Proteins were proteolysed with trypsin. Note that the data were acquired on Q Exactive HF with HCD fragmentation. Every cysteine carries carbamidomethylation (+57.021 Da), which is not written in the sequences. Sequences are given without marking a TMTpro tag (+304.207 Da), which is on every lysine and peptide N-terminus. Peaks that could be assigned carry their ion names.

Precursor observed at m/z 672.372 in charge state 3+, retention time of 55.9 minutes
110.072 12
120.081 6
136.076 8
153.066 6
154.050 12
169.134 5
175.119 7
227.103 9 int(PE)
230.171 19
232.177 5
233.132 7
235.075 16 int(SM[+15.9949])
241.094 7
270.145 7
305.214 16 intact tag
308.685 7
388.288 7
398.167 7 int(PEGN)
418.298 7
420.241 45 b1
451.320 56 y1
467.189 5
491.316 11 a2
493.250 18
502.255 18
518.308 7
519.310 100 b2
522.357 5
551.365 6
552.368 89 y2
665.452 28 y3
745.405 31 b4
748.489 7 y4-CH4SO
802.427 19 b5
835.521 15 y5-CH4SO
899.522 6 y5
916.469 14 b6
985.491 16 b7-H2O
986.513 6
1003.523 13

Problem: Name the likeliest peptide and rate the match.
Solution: DVPEGNSLSM[+15.9949]ITK
Estimated confidence: firm

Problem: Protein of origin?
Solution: DEAD-box ATP-dependent RNA helicase 3, chloroplastic (RH3, Q8L7S8), residues 615 to 627; it is shared, with other genes numbering 3.

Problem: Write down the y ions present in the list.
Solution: y1, y2, y3 and y5.

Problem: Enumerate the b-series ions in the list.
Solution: b1, b2, b4, b5 and b6.

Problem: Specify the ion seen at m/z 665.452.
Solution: The identity of the m/z 665.452 peak is y3: the last 3 residues (ITK), charge 1+.